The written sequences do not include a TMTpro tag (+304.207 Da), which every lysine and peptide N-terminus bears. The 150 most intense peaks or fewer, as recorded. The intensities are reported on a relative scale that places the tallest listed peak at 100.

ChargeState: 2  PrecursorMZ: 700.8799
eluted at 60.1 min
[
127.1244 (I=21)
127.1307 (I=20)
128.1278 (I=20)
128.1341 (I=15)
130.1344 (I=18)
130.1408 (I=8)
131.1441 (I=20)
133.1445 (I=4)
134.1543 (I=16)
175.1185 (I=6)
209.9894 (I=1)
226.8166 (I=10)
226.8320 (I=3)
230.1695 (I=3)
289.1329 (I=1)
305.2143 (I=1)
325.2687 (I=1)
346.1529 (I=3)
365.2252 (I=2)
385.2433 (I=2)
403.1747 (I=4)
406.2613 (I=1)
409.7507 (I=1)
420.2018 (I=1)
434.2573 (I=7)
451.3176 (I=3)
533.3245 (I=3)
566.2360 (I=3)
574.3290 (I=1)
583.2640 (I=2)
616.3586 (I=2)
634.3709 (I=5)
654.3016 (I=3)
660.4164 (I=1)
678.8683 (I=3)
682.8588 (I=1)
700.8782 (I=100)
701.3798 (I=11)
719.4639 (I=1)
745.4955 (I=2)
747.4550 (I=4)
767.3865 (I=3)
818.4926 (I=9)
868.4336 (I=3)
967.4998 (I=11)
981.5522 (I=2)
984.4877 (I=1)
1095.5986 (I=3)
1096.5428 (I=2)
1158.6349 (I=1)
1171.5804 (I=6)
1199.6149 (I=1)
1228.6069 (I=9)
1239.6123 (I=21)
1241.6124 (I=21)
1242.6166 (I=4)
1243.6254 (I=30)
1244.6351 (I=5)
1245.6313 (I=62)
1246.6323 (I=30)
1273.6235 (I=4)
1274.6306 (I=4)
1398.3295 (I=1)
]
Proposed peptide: EVTLAYGGMR [high]
Calculated mass: 1399.7454 Da
Share of listed intensity explained: 59%
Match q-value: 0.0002
Order not fixed by the main ion series: none
Explained peaks:
y1+ +R: 175.1185
y4+ +GGM: 420.2018
y5+ +Y: 583.2640
y6+ +A: 654.3016
y7+ +L: 767.3865
y8+ +T: 868.4336
y9+ +V: 967.4998
b1+ +E: 434.2573
b2+ +V: 533.3245
b3+ +T: 634.3709
b4+ +L: 747.4550
b5+ +A: 818.4926
b6+ +Y: 981.5522
b8+ +GG: 1095.5986
y2-NH3+: 289.1329
y3-NH3+: 346.1529
y4-NH3+: 403.1747
y5-NH3+: 566.2360
b3-H2O+: 616.3586
a1+: 406.2613
a4+: 719.4639
precursor++: 700.8782
int. VTLA: 385.2433
whole tag: 305.2143
reporter ion: 127.1244
reporter ion: 127.1307
reporter ion: 128.1278
reporter ion: 128.1341
reporter ion: 130.1344
reporter ion: 130.1408
reporter ion: 131.1441
reporter ion: 133.1445
reporter ion: 134.1543
precursor++ 13C: 701.3798

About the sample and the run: The enzyme used for digestion was trypsin. The instrument used was Orbitrap Fusion Lumos.